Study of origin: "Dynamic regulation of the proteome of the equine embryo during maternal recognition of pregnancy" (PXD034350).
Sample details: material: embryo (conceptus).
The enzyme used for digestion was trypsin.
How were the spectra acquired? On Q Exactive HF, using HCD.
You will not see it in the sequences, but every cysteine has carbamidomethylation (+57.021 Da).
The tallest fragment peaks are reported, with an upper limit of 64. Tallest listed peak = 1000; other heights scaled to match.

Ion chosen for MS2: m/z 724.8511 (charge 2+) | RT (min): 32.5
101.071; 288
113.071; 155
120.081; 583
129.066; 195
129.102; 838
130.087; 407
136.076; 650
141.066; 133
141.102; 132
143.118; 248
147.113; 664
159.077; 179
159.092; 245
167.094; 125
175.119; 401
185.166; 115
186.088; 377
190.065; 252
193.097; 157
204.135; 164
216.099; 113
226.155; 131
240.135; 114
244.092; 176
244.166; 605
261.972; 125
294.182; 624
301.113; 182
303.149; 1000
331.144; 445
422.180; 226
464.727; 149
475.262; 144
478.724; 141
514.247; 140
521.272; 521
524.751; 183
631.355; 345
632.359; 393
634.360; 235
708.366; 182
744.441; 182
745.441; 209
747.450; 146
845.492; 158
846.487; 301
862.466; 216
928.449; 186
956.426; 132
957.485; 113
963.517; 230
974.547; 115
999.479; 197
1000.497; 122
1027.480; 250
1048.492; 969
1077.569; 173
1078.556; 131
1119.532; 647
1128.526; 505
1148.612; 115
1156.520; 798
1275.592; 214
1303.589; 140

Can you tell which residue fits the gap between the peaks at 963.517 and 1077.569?
The step is 114.052; asparagine (N) has residue mass 114.043 and matches it.

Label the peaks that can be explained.
129.102 (y1-H2O), 147.113 (y1), 136.076 (Y immonium), 244.166 (y2), 521.272 (y5), 130.087 (y1-NH3), 186.088 (b3), 101.071 (a2), 634.360 (y6), 963.517 (y9), 862.466 (y8), 129.066 (b2), 928.449 (b10), 301.113 (b4), 244.092 (internal-AGD), 1077.569 (y10), 747.450 (y7), 226.155 (y2-H2O), 1148.612 (y11)

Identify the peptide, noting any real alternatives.
GAGDANTDLIGGYPK (confidence 0.90)

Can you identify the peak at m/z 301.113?
m/z 301.113 is b4: the first 4 residues (GAGD), charge 1+.

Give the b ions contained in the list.
b2, b3, b4 and b10.

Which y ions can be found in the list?
y1, y2, y5, y6, y7, y8, y9, y10 and y11.

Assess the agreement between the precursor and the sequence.
Computed m/z 724.8544, giving -4.6 ppm error.